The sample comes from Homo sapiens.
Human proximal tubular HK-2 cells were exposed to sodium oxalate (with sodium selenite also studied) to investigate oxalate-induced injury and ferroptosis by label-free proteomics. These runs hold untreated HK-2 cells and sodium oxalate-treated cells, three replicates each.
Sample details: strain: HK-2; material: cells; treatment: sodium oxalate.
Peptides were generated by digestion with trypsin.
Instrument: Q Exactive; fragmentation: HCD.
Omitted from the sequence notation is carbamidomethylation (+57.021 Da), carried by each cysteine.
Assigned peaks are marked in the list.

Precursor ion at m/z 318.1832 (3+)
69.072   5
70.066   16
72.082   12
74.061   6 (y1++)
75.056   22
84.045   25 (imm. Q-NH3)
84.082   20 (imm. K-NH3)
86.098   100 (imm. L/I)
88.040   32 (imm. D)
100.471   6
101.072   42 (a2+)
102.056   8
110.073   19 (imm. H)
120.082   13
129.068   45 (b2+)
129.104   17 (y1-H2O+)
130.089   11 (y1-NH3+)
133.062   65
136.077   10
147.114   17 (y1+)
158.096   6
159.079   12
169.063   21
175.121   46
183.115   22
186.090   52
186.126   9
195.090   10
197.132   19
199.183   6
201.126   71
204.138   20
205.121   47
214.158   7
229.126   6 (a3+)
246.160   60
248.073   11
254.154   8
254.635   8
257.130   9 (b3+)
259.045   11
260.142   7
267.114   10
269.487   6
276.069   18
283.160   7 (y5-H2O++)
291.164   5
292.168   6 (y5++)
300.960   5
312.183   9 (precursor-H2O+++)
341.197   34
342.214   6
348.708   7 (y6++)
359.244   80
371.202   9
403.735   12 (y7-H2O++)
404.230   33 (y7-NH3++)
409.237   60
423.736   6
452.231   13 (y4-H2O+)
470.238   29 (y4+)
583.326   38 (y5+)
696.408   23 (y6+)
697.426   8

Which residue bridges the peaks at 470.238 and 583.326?
The difference is 113.088, which corresponds to leucine or isoleucine (L/I), residue mass 113.084.

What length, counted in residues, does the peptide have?
9 amino acid residues.

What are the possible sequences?
GAQLIHADK, probability 98%

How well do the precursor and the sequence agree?
The error is +14.7 ppm relative to the theoretical m/z of 318.1785.

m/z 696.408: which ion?
The annotation at m/z 696.408 is y6+, which stands for the last 6 residues (LIHADK), charge 1+.